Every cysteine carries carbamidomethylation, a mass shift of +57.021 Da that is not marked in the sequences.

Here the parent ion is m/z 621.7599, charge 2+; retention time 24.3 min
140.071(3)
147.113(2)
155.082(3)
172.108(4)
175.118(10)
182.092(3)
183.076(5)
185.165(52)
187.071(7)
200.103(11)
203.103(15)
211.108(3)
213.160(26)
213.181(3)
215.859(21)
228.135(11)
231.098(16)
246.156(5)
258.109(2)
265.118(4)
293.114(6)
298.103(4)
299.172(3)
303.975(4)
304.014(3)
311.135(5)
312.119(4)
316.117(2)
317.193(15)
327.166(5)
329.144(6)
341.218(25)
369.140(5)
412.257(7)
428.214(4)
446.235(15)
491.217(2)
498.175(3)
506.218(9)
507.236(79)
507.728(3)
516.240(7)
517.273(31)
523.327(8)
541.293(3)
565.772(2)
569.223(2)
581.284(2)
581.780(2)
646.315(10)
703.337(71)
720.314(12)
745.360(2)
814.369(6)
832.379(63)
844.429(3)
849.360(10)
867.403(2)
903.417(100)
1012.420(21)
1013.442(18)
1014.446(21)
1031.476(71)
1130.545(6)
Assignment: TEYEVDSEDR (90%)
Elemental formula: C50H75N13O24
Mass error: +0.4 ppm
Explained intensity: 10%
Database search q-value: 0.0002
Source protein: Basigin (BSG, A0AAA9SSZ2)
Protein positions: 121-130
Species: Bos taurus
Assigned peaks:
  175.118 y1
  203.103 a2
  231.098 b2
  506.218 y4
  720.314 y6
  849.360 y7
  1012.420 y8
Likely co-fragmented peptide: IVQAEGEAEAAR, 2+, precursor 622.32. Ions: b2 213.160, y2 246.156, y3 317.193, b3 341.218, b4 412.257, y4 446.235, y5 517.273, b5 541.293, y6 646.315, y7 703.337, y8 832.379, y9 903.417, y10 1031.476, y11 1130.545

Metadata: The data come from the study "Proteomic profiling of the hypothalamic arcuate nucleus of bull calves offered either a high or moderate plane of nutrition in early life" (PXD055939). organism=Bos taurus. The sample: material: hypothalamic arcuate nucleus. Digestion of the proteins employed trypsin. The measurements used Q Exactive HF as the mass spectrometer and HCD for fragmentation.